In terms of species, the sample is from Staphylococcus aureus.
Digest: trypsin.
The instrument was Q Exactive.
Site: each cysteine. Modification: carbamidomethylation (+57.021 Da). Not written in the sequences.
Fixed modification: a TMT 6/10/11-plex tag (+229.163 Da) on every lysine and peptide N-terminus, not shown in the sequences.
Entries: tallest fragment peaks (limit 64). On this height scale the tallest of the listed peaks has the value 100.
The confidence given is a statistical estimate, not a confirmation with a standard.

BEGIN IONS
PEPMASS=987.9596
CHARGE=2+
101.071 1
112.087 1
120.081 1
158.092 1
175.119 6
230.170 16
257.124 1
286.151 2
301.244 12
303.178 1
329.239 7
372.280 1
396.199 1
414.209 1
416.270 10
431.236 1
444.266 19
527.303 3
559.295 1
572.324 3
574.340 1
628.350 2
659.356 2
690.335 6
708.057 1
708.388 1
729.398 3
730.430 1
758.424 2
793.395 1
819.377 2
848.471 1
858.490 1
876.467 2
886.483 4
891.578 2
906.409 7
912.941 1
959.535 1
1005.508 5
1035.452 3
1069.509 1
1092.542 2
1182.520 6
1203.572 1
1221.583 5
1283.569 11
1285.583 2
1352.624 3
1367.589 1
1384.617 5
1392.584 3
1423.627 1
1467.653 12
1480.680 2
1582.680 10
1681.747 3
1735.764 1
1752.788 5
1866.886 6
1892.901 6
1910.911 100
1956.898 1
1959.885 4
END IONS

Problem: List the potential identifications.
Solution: VDM(+15.99)TTFESEMQQQR
ID confidence: 99%
Close rivals: none found

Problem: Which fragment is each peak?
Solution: 101.071 Imm-Q | 112.087 Imm-R-NH3 | 120.081 Imm-F | 158.092 y1-NH3 | 175.119 y1 | 230.170 intact tag | 286.151 y2-NH3 | 301.244 a1 | 303.178 y2 | 329.239 b1 | 414.209 y3-NH3 | 416.270 a2 | 431.236 y3 | 444.266 b2 | 527.303 b3-CH4SO | 559.295 y4 | 628.350 b4-CH4SO | 690.335 y5 | 729.398 b5-CH4SO | 793.395 b5 | 819.377 y6 | 876.467 b6-CH4SO | 906.409 y7 | 1005.508 b7-CH4SO | 1035.452 y8 | 1069.509 b7 | 1092.542 b8-CH4SO | 1182.520 y9 | 1221.583 b9-CH4SO | 1283.569 y10 | 1285.583 b9 | 1352.624 b10-CH4SO | 1367.589 y11-NH3 | 1384.617 y11 | 1467.653 y12-CH4SO | 1480.680 b11-CH4SO | 1582.680 y13-CH4SO

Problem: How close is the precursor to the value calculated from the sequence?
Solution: Since the calculated m/z is 987.9586, the error works out to +1.1 ppm.

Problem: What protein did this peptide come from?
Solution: Alanine--tRNA ligase (alaS, P67010), residues 416 to 429.